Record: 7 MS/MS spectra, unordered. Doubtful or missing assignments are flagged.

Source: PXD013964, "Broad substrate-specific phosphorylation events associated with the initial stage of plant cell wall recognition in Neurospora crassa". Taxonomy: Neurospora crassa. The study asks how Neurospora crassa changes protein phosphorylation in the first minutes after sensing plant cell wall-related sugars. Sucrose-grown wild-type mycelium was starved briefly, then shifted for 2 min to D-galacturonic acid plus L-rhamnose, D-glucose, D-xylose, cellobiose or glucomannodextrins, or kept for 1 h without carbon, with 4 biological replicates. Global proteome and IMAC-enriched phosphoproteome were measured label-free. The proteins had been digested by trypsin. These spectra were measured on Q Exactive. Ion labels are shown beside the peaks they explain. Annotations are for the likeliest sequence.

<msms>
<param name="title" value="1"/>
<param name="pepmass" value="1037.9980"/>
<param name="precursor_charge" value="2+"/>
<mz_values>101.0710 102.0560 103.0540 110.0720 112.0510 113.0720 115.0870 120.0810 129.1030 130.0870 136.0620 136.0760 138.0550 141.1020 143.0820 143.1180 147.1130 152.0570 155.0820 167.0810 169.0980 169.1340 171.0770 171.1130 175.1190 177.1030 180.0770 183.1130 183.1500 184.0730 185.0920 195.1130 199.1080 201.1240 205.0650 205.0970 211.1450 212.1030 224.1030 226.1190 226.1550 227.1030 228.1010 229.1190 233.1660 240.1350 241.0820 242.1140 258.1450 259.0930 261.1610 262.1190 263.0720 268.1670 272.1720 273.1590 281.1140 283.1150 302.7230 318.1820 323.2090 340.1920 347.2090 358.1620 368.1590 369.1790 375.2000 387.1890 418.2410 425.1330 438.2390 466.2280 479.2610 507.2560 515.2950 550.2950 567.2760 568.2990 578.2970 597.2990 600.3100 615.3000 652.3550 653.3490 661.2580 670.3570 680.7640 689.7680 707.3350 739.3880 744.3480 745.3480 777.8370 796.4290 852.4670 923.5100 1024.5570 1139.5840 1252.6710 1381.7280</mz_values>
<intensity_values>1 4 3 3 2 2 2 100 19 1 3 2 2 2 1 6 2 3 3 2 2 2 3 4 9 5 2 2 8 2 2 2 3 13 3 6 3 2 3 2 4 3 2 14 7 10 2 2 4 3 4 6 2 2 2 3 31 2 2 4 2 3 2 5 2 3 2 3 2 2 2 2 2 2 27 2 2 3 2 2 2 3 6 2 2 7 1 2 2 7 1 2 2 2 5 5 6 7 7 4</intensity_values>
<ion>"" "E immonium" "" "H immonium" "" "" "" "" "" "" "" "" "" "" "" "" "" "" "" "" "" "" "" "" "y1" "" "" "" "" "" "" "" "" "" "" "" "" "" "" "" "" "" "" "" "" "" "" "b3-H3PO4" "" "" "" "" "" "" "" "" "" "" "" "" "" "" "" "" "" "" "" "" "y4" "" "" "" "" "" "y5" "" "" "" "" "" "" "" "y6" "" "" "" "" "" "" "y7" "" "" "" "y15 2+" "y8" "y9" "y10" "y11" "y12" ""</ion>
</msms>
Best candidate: AST[Phospho]SGPIELDTALSHPGSVR - 50%; else AS[Phospho]TSGPIELDTALSHPGSVR - 35%; else ASTS[Phospho]GPIELDTALSHPGSVR - 10%
From protein: Pantothenate kinase (NCU03154, Q7SEX7)

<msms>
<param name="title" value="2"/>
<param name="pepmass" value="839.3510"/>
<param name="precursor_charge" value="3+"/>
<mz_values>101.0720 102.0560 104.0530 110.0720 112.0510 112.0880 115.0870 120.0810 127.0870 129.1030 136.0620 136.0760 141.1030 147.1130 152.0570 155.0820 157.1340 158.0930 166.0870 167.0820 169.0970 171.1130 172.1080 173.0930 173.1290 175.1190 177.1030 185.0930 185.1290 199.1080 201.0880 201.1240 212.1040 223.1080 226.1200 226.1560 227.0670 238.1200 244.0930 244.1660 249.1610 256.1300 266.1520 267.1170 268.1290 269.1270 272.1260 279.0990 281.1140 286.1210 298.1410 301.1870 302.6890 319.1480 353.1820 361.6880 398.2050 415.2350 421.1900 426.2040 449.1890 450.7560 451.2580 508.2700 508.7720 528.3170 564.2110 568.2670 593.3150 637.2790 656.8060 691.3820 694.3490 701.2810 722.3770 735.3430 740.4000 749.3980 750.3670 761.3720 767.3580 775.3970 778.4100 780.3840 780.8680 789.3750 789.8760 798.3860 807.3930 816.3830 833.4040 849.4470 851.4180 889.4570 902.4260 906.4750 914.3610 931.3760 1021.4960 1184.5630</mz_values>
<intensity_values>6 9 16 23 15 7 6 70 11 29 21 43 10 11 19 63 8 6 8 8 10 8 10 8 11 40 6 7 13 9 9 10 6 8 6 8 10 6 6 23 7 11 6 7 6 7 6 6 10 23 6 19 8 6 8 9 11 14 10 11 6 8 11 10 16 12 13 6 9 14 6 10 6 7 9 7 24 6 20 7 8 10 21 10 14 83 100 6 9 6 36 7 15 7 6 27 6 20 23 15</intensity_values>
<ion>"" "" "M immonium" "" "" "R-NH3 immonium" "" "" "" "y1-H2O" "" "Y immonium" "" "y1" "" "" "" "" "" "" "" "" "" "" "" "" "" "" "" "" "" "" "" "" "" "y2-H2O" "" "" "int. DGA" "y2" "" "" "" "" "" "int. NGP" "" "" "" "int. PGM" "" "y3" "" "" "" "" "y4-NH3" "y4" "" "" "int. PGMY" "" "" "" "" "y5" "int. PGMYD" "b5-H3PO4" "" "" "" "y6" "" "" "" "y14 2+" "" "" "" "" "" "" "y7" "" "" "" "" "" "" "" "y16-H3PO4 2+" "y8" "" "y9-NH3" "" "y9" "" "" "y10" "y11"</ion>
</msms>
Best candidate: NS[Phospho]RNNSIT[Phospho]PGMYDGASYLNGPK - 55%; else NSRNNS[Phospho]IT[Phospho]PGMYDGASYLNGPK - 35%; else NS[Phospho]RNNS[Phospho]ITPGMYDGASYLNGPK - 10%
From protein: Uncharacterized protein (NCU07238, Q7RWA8)

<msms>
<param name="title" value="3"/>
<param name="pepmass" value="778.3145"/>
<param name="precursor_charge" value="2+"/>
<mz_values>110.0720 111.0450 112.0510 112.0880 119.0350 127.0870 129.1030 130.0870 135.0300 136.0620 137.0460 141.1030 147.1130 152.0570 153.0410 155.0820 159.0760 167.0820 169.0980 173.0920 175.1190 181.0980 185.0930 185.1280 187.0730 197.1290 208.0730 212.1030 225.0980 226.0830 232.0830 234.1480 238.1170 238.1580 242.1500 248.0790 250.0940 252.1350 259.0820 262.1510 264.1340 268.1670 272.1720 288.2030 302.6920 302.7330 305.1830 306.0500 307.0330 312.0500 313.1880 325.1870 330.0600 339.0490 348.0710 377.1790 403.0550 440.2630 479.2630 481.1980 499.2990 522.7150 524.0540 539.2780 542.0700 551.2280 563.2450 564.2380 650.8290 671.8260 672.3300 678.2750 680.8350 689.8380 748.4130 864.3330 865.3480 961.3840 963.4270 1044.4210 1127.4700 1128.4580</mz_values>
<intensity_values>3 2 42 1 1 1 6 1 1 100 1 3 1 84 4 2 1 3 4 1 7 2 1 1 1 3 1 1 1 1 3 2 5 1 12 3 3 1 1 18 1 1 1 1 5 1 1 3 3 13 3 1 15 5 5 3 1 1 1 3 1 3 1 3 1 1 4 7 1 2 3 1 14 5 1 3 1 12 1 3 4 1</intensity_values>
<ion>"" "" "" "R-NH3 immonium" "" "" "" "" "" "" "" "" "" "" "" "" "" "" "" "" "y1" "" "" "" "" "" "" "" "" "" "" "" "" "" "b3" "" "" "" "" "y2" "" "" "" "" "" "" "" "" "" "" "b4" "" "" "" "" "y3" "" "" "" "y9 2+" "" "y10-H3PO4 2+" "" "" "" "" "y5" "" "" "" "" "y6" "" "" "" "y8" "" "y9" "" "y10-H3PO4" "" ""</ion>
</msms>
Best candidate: GALATT[Phospho]PGEDADDSR - 90%; else GALAT[Phospho]TPGEDADDSR - 5%
Monoisotopic mass: 1554.6199 Da
From protein: adenosylmethionine decarboxylase (spe-2, Q1K889)

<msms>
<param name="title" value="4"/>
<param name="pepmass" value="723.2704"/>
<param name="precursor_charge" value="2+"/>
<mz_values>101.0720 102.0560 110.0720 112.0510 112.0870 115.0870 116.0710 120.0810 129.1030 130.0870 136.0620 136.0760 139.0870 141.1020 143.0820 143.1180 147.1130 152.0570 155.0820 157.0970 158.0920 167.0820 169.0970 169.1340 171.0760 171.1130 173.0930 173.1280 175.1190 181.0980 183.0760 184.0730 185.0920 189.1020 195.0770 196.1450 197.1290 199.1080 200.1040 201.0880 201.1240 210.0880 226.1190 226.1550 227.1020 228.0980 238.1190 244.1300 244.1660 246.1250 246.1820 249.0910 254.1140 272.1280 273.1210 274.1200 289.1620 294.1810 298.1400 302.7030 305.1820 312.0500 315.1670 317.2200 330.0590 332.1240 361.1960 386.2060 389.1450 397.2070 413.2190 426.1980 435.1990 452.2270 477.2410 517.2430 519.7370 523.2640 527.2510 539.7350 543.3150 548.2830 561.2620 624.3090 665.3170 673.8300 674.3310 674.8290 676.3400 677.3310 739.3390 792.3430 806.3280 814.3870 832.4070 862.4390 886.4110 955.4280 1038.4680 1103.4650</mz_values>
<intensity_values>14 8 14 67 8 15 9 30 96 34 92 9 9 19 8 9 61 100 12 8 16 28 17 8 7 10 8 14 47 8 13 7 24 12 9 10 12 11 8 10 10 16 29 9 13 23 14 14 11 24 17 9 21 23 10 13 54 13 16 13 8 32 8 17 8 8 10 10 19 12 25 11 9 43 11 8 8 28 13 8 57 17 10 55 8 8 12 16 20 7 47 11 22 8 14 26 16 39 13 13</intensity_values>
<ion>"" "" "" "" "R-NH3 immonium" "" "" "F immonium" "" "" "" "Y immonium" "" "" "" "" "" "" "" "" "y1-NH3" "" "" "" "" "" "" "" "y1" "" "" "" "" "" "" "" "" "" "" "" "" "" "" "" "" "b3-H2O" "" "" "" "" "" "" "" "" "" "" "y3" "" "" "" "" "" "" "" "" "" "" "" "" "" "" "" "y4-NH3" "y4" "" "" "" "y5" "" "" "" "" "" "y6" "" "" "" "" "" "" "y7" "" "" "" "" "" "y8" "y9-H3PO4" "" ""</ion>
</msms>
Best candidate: GSTM[Oxidation]S[Phospho]FDTAYGGR - 90%
Monoisotopic mass: 1444.5330 Da
From protein: Glucan synthesis regulatory protein (cot-2, P38678)

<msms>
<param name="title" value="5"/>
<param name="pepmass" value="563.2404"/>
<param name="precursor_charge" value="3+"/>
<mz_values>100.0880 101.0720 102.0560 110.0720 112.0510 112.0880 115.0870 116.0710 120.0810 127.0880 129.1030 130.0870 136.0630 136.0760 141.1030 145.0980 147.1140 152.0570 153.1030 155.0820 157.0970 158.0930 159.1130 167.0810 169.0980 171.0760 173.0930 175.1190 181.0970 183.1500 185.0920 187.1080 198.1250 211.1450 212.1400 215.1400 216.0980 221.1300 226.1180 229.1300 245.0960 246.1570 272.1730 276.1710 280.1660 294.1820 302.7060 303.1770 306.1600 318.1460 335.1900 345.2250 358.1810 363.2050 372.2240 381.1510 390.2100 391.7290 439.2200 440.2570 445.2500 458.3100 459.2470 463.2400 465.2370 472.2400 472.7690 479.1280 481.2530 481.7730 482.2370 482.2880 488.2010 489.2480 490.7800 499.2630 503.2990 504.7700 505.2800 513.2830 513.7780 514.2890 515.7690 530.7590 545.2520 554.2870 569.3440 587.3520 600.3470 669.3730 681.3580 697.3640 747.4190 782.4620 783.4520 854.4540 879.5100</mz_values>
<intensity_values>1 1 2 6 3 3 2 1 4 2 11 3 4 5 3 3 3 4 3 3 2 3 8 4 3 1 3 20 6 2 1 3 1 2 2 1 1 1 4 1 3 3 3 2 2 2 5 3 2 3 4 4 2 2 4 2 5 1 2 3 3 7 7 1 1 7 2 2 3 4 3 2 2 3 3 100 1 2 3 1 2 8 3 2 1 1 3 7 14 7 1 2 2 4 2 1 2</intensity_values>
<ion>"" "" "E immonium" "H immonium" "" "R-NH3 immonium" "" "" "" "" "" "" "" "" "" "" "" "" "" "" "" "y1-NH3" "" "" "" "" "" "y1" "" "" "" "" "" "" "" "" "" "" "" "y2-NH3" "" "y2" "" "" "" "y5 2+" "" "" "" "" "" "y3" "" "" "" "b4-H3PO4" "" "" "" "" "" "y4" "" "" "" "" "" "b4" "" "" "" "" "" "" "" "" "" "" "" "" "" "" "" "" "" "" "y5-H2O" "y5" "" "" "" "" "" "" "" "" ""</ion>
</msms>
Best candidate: SSHS[Phospho]PSTAS[Phospho]VELVAR - 40%; else SSHS[Phospho]PST[Phospho]ASVELVAR - 10%; else SS[Phospho]HSPSTAS[Phospho]VELVAR - 10%; else SSHS[Phospho]PS[Phospho]TASVELVAR - 5%; else other - 35%

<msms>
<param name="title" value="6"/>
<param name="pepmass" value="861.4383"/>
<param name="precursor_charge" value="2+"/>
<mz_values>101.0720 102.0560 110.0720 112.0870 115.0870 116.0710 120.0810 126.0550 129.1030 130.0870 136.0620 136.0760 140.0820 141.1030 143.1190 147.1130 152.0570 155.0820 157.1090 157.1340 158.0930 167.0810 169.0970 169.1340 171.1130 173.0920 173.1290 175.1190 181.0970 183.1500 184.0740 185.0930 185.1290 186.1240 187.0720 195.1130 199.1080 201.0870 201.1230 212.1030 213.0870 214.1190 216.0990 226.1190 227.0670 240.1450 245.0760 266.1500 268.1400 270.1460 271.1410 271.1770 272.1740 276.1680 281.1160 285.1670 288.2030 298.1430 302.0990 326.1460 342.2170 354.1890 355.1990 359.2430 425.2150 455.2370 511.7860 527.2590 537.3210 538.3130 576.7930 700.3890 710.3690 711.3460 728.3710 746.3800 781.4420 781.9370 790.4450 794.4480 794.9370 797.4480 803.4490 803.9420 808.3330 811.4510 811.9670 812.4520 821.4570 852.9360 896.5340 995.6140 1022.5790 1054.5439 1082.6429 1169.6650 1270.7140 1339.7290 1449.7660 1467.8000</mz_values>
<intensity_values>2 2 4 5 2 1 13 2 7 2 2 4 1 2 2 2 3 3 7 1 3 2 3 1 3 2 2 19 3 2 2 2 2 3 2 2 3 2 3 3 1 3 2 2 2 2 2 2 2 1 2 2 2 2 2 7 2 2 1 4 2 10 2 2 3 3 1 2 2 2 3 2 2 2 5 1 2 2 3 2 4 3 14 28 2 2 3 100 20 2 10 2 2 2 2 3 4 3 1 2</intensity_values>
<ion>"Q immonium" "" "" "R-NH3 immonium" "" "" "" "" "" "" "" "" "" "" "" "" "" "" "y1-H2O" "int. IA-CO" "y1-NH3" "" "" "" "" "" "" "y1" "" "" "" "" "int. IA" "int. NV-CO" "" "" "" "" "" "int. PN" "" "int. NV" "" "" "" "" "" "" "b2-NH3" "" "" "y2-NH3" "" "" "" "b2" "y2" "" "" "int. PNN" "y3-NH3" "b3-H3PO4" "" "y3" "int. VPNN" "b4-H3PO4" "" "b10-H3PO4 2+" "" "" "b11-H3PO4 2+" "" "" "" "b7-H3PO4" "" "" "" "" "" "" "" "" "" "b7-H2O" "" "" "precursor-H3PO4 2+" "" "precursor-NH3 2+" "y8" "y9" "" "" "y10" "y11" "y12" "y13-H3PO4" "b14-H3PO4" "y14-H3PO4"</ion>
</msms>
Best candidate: RQS[Phospho]TSSVPNNVIALR - 99%
Monoisotopic mass: 1720.8621 Da
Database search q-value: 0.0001
From protein: C2H2 type zinc finger domain-containing protein (NCU07952, Q7S932)

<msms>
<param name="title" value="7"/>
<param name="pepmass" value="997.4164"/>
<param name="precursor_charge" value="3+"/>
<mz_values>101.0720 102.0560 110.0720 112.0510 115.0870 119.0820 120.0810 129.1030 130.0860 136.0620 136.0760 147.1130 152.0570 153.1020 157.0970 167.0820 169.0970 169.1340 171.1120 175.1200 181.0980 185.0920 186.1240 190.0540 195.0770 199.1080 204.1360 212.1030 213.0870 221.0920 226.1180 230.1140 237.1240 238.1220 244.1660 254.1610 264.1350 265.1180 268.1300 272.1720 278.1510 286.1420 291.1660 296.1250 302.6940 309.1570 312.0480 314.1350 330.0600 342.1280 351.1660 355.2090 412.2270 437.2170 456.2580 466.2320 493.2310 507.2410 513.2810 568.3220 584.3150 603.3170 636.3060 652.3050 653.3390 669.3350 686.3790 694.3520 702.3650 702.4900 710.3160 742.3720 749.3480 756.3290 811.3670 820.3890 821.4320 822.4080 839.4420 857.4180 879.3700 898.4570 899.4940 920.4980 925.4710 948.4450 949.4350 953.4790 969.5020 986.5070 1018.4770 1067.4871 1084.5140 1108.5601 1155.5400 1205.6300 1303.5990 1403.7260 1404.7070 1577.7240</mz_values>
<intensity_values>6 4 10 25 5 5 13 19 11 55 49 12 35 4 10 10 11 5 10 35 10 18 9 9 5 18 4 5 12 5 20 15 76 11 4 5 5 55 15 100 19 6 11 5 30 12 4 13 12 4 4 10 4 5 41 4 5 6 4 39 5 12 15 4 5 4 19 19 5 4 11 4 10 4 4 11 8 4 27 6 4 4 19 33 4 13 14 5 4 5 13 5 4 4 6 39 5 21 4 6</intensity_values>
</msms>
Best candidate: unassigned